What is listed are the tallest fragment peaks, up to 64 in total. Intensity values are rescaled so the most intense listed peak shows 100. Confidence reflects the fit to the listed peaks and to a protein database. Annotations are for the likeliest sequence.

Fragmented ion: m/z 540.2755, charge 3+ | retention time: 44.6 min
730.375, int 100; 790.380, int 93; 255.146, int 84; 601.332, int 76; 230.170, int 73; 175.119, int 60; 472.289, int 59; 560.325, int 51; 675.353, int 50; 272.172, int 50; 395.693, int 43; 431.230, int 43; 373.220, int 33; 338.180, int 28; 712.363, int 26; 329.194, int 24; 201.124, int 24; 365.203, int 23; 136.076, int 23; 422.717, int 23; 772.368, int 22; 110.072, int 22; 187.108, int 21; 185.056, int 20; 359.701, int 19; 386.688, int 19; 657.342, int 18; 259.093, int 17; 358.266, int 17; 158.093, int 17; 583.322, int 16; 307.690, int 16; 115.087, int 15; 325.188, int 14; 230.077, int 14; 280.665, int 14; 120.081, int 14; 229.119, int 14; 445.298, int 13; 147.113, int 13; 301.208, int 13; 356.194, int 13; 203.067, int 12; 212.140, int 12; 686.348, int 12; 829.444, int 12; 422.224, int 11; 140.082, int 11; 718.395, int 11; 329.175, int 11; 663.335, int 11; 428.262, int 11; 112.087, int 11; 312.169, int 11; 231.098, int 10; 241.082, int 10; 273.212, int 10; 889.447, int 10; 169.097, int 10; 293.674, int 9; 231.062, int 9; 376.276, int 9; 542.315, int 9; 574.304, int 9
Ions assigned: 730.375 [y6] | 790.380 [b5] | 255.146 [y2-NH3] | 601.332 [y5] | 230.170 [whole tag] | 175.119 [y1] | 472.289 [y4] | 560.325 [b3] | 675.353 [b4] | 272.172 [y2] | 395.693 [b5++] | 373.220 [y3] | 338.180 [b4++] | 712.363 [y6-H2O] | 201.124 [int(VT)] | 772.368 [b5-H2O] | 185.056 [int(SD-H2O)] | 386.688 [b5-H2O++] | 657.342 [b4-H2O] | 259.093 [int(EE)] | 358.266 [b1] | 158.093 [y1-NH3] | 583.322 [y5-H2O] | 280.665 [b3++] | 229.119 [int(VE)] | 445.298 [b2] | 356.194 [y3-NH3] | 203.067 [int(SD)] | 829.444 [y7] | 329.175 [b4-H2O++] | 112.087 [immonium R-NH3] | 231.098 [int(EE-CO)] | 241.082 [int(EE-H2O)] | 889.447 [b6] | 231.062 [int(DD)] | 542.315 [b3-H2O]
Hits:
#1 [TMT6plex]-KSDDDVEEVTPR, medium
#2 K[TMT6plex]SDDDVEEVTPR, very low
The site of the modification is ambiguous.
Species: Drosophila melanogaster
Precursor neutral mass: 1617.805 Da

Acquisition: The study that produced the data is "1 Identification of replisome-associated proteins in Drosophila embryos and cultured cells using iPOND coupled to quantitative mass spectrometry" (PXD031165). The sample derives from Drosophila melanogaster. Experimental condition: extract: iPOND streptavidin pull-down of EdU-labelled nascent chromatin; multiplexed conditions: EdU pulse and thymidine chase replicates. Proteolysis: trypsin. The spectra were recorded with HCD fragmentation.